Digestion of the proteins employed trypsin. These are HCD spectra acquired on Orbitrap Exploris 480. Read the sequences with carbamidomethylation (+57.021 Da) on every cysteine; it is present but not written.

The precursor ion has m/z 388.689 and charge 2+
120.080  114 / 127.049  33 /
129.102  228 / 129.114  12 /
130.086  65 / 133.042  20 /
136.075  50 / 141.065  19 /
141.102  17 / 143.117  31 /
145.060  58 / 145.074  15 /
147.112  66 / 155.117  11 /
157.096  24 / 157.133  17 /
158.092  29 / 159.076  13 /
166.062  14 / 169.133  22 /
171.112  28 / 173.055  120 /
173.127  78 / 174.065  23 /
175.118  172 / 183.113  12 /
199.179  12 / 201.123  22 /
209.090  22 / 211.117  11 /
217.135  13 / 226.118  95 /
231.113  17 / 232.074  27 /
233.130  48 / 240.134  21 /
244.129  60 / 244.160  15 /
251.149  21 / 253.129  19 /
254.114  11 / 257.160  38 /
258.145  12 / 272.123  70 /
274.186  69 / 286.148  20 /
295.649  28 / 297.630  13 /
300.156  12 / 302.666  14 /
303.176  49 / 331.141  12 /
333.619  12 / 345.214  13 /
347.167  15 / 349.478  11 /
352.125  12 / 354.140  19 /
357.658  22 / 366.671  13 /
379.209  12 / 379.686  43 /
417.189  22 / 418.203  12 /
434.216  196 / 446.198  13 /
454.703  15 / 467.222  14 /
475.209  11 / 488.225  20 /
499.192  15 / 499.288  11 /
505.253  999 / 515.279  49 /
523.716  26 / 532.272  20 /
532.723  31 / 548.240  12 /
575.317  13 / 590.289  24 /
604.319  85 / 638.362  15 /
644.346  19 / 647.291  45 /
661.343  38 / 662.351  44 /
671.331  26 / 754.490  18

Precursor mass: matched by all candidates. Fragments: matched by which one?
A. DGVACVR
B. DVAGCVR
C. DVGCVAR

Answer: A (DGVACVR).

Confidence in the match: high, 99%
Peak identities: 129.102 internal GV-CO; 129.114 immonium R; 133.042 immonium C(cam); 143.117 internal VA-CO; 145.060 a(2); 157.096 internal GV; 158.092 y(1)-NH3; 171.112 internal VA; 173.055 b(2); 175.118 y(1); 232.074 internal AC; 244.129 a(3); 253.129 y(4)^2; 254.114 b(3)-H2O; 257.160 y(2)-NH3; 272.123 b(3); 274.186 y(2); 302.666 y(5)^2; 331.141 internal VAC; 379.686 p-H2O^2; 417.189 y(3)-NH3; 434.216 y(3); 488.225 y(4)-NH3; 505.253 y(4); 604.319 y(5); 661.343 y(6)